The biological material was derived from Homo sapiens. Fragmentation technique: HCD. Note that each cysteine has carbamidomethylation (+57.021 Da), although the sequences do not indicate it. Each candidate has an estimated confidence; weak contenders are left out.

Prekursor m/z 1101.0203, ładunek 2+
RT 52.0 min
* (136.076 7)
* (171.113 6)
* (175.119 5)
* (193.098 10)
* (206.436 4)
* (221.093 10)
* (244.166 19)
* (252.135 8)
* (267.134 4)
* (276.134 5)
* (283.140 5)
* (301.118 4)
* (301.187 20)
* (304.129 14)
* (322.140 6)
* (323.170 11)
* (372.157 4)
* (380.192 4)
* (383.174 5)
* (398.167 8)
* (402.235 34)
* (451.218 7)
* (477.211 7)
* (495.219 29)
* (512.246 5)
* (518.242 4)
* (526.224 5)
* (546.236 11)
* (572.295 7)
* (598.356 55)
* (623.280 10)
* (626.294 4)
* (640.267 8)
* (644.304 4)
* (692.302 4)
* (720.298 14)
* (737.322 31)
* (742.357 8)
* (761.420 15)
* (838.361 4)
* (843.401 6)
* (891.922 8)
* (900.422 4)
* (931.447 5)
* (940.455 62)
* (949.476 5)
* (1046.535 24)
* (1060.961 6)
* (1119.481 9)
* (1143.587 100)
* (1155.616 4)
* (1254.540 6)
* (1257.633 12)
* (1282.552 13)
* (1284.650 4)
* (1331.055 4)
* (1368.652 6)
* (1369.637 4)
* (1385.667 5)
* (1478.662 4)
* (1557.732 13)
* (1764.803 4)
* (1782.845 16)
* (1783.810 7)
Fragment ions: 244.166 (y_2 +PK), 301.187 (y_3 +G), 402.235 (y_4 +T), 598.356 (y_6 +PV), 761.420 (y_7 +Y), 949.476 (y_9 +GM), 1046.535 (y_10 +P), 1143.587 (y_11 +P), 572.295 (y_11^2), 1257.633 (y_12 +N), 1557.732 (y_15 +GN[+0.9840]Q), 843.401 (y_17^2 +GA), 1782.845 (y_18 +P), 891.922 (y_18^2), 940.455 (y_19^2 +P), 221.093 (b_2 +GY), 322.140 (b_3 +T), 644.304 (b_7), 1368.652 (y_13-17), 931.447 (y_19-18^2), 304.129 (b_3-18), 626.294 (b_7-18), 193.098 (a_2), 252.135 (internal-PPG), 283.140 (internal-PGAG), 323.170 (internal-PPGA), 380.192 (internal-PPGAG), 383.174 (internal-PPGM), 398.167 (internal-PGAGN[+0.9840]), 495.219 (internal-PPGAGN[+0.9840]), 526.224 (internal-PGAGN[+0.9840]Q), 546.236 (internal-PPGMY), 136.076 (imm. Y)
Sequences that fit:
- GYTPPGAGN[+0.9840]QNPPGMYPVTGPK (probable, 85%)
- GYTPPGAGNQ[+0.9840]NPPGMYPVTGPK (unlikely, 15%)
These differ only in where the modification sits.
Modifications: deamidation on N9
Calculated mass: 2200.0259 Da
Error: +0.1 ppm
Share of listed intensity explained: 73%
Cleavages seen: 14 of 21
Protein's organism: Homo sapiens